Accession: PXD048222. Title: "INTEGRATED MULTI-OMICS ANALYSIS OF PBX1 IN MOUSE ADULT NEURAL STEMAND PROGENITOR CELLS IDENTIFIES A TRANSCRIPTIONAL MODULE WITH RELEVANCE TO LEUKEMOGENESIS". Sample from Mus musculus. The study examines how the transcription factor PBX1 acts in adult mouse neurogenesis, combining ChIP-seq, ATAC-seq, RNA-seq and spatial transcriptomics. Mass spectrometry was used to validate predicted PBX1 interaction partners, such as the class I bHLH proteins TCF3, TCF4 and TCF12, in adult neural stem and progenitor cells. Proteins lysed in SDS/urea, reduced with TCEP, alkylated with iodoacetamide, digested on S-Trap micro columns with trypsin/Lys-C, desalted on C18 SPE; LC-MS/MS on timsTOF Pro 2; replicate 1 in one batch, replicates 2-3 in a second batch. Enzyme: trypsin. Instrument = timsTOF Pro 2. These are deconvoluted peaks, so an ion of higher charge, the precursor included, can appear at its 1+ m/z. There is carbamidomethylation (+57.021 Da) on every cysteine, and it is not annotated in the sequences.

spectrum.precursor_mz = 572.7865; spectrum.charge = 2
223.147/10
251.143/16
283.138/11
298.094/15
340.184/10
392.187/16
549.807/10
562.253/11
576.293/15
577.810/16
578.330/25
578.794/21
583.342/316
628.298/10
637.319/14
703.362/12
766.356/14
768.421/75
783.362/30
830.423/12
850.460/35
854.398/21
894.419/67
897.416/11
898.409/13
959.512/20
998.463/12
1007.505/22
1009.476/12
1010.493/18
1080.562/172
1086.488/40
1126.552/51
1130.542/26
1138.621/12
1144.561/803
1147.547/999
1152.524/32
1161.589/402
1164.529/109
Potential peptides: {"HIQELM[Oxidation]ETK": "90%"}
Monoisotopic mass: 1143.5594 Da
Mass error: -0.8 ppm
Cleavages seen: 6 of 8
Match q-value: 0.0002
Protein: Centrosomal protein of 135 kDa (Cep135, Q6P5D4)
Residues: 290-298
Organism: Mus musculus
Neutral mass: 1143.558 Da
Ions assigned: 637.32 (y5); 766.36 (y6); 830.42 (y7-CH4SO); 894.42 (y7); 897.42 (b7); 998.46 (b8); 1007.51 (y8); 1144.56 (prec)